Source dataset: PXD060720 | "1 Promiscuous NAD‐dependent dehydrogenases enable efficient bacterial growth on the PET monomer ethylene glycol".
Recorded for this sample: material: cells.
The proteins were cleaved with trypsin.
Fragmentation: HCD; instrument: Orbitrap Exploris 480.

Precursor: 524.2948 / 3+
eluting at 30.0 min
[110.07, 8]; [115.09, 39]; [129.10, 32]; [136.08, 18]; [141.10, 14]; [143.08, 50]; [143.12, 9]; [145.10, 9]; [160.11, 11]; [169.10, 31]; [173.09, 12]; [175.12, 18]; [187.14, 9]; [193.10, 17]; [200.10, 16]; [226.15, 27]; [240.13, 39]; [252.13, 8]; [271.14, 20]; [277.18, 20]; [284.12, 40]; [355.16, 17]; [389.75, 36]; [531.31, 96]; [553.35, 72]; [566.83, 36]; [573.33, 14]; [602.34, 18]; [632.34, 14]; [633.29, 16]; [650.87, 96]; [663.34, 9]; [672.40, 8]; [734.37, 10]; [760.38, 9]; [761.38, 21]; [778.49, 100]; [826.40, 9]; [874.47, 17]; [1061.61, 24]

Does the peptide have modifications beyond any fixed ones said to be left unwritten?
Negative.

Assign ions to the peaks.
115.09  a2+
141.10  int. PA-CO
143.08  b2+
169.10  int. PA
175.12  y1+
200.10  int. AQ
226.15  int. PK
240.13  int. PAA
271.14  b3+
277.18  y5++
284.12  int. PAD
355.16  int. APAD
389.75  y7++
531.31  y10++
553.35  y5+
566.83  y11++
602.34  y12++
650.87  y13++
778.49  y7+
1061.61  y10+

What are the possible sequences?
AAQPAAPADPKPPALR [very high, 99%]

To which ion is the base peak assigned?
Ion y7+ is the peak at m/z 778.49: the last 7 residues (PKPPALR), charge 1+.

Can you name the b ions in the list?
b2 and b3.

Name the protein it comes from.
Capsule polysaccharide export protein-like protein (Pden_2126, A1B3X4), residues 214 to 229.

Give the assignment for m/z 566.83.
For m/z 566.83, the assignment is y11++: the last 11 residues (APADPKPPALR), charge 2+.